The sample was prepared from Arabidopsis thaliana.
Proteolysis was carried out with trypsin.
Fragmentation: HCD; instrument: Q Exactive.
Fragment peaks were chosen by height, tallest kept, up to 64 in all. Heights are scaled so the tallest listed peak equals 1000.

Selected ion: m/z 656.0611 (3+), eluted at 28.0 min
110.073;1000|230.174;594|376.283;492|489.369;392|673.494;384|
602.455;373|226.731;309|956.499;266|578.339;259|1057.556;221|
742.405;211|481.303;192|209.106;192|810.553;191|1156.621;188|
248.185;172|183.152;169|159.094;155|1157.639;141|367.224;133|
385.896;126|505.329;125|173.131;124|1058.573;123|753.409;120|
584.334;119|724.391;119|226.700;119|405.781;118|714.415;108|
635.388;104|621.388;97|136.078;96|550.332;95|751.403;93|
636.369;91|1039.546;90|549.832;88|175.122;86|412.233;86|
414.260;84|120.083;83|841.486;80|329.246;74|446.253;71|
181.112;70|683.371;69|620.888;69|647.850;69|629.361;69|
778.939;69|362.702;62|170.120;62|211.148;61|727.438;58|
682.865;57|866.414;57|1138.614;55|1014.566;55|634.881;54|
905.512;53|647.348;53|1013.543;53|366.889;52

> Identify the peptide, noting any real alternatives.
[TMT6plex]-GPAEASVDTVHAILK[TMT6plex]
Reliability: 99%

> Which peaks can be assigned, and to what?
110.073 (Imm-H); 230.174 (intact tag); 376.283 (y1+); 489.369 (y2+); 673.494 (y4+); 602.455 (y3+); 956.499 (b8+); 1057.556 (b9+); 742.405 (b6+); 209.106 (HA internal); 810.553 (y5+); 1156.621 (b10+); 1157.639 (b10+ isotope); 1058.573 (b9+ isotope); 584.334 (b4+); 724.391 (b6-H2O+); 405.781 (y5++); 714.415 (a6+); 1039.546 (b9-H2O+); 181.112 (HA-CO internal); 683.371 (b12++ isotope); 647.850 (b11++ isotope); 682.865 (b12++); 1138.614 (b10-H2O+); 647.348 (b11++)